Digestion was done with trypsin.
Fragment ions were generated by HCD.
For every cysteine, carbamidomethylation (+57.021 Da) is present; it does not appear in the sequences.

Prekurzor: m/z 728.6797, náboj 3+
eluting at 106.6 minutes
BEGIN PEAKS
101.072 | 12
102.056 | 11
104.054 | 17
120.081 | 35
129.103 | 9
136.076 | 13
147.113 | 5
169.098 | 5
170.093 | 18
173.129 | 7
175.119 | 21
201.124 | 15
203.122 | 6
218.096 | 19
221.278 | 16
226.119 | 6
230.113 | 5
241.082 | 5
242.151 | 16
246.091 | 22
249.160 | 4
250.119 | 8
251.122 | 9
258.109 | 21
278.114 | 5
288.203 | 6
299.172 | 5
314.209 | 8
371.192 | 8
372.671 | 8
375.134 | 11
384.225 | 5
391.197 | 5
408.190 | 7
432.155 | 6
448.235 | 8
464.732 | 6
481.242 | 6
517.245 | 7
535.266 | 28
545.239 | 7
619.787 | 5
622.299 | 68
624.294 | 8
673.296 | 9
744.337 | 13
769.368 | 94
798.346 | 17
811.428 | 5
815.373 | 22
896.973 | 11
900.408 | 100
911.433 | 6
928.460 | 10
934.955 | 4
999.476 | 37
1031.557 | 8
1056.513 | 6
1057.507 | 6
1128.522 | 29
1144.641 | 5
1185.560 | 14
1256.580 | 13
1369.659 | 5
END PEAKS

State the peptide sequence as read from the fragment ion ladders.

Neutral mass 2183.017 Da (precursor m/z 728.6797, 3+).

Beginning at water plus a proton (19.018), read the y ions from the C-terminus:
y1 175.119: +156.101 = R
y2 288.203: +113.084 = L/I
y3 448.235: +160.032 = C(+57.02)
y4 535.266: +87.031 = S
y5 622.299: +87.033 = S
y6 769.368: +147.069 = F
y7 900.408: +131.040 = M
y8 999.476: +99.068 = V
y9 1128.522: +129.046 = E
y10 1256.580: +128.058 = Q
y11 1369.659: +113.079 = L/I
Beyond the last y ion, up to the whole peptide (MH+): 814.37 = an unresolved gap

We read the b series from the N-terminus, starting from a proton (1.007):
b2 246.091: +245.084 = a gap that may be M + N (this step gives no order)
b3 375.134: +129.043 = E
b4 432.155: +57.021 = G
b5 545.239: +113.084 = L/I
b6 673.296: +128.057 = Q
b7 744.337: +71.041 = A
b8 815.373: +71.036 = A
b9 928.460: +113.087 = L/I
b10 1056.513: +128.053 = Q
b11 1185.560: +129.047 = E

Partial sequence: <gap 245.084>EGLQAALQEVMFSSCLR. L is written for L/I.

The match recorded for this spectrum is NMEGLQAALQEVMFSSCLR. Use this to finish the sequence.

NM weighs 245.083, for the gap of 245.084.
Peptide mass: 2183.017 Da (calculated).

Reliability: confident
Fragment assignments: 101.072 immonium Q, 102.056 immonium E, 104.054 immonium M, 120.081 immonium F, 175.119 y(1), 218.096 a(2), 230.113 QE-CO internal, 242.151 LQ internal, 246.091 b(2), 258.109 QE internal, 288.203 y(2), 299.172 GLQ internal, 371.192 LQE internal, 375.134 b(3), 384.225 LQAA internal, 432.155 b(4), 448.235 y(3), 517.245 a(5), 535.266 y(4), 545.239 b(5), 619.787 y(10)-H2O²⁺, 622.299 y(5), 673.296 b(6), 744.337 b(7), 769.368 y(6), 798.346 b(8)-NH3, 815.373 b(8), 900.408 y(7), 911.433 b(9)-NH3, 928.460 b(9), 999.476 y(8), 1056.513 b(10), 1128.522 y(9), 1185.560 b(11), 1256.580 y(10), 1369.659 y(11)